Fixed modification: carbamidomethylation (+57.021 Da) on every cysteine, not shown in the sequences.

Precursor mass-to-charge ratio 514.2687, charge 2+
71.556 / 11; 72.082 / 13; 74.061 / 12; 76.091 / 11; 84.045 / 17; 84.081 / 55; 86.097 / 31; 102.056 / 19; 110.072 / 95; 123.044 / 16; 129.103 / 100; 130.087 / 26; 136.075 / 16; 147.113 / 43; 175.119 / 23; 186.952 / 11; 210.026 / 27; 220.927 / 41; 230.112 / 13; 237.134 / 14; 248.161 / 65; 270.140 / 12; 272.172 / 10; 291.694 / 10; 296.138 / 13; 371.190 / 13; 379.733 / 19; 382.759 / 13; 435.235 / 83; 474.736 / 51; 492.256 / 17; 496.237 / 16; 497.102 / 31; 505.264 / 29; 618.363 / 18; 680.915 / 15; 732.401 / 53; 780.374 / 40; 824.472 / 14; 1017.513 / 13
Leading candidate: GTHNVRDTK
Chance of being right: 0.99
Mods: none; Calculated mass: 1026.5207 Da; Error: +2.1 ppm; Explained intensity: 57%; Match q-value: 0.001; Observed mass: 1026.523 Da; Order not shown by the fragments: G1-T2, V5-D7
Fragment matches: 147.113 -> y1 | 248.161 -> y2 | 618.363 -> y5 | 732.401 -> y6 | 435.235 -> y7 2+ | 296.138 -> b3 | 780.374 -> b7 | 129.103 -> y1-H2O | 130.087 -> y1-NH3 | 505.264 -> parent-H2O 2+ | 72.082 -> imm. V | 74.061 -> imm. T | 84.081 -> imm. K-NH3 | 110.072 -> imm. H

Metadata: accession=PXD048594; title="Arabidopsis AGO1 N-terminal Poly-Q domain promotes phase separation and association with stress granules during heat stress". The sample is from Arabidopsis thaliana. The sample: material: seedlings, GFP immunoprecipitate. The peptides come from proteins digested with trypsin. Run on Q Exactive Plus.